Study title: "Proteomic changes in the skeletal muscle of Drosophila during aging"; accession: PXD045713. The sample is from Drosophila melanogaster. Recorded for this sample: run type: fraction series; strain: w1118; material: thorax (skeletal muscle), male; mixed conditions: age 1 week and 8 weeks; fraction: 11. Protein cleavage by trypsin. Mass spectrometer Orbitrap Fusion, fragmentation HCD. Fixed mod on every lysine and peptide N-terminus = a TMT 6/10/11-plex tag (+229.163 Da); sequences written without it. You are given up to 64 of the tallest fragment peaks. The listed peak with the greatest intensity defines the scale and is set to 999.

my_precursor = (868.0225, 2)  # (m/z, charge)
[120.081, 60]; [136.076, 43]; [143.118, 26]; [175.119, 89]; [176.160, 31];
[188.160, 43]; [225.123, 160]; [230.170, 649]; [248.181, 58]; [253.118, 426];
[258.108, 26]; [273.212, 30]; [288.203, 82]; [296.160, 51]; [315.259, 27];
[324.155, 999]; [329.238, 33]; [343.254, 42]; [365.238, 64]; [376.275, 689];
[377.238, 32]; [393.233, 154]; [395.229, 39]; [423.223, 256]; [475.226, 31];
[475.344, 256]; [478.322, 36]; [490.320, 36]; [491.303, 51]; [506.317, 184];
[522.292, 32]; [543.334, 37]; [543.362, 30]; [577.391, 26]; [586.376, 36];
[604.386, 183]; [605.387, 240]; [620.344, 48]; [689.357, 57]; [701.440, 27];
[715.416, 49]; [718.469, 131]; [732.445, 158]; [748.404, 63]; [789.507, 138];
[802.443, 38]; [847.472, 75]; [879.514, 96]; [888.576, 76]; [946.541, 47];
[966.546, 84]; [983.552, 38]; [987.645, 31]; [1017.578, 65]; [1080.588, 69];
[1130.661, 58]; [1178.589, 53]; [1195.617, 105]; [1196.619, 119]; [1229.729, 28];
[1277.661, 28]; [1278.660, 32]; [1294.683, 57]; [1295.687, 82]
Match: YLVLAVVQEDK
Certainty: very high, 99%
PTMs: only the fixed ones
Elemental formula: C75[13C]8H137N15[15N]2O22
Precursor mass error: -1.7 ppm
Backbone bonds with an ion: 10 of 10
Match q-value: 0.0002
Measured neutral mass: 1734.030 Da
Peak annotations: 136.076 Imm-Y; 230.170 whole tag; 365.238 a1; 376.275 y1; 393.233 b1; 478.322 a2; 491.303 y2; 506.317 b2; 577.391 a3; 605.387 b3; 620.344 y3; 718.469 b4; 748.404 y4; 789.507 b5; 847.472 y5; 888.576 b6; 946.541 y6; 987.645 b7; 1017.578 y7; 1130.661 y8; 1229.729 y9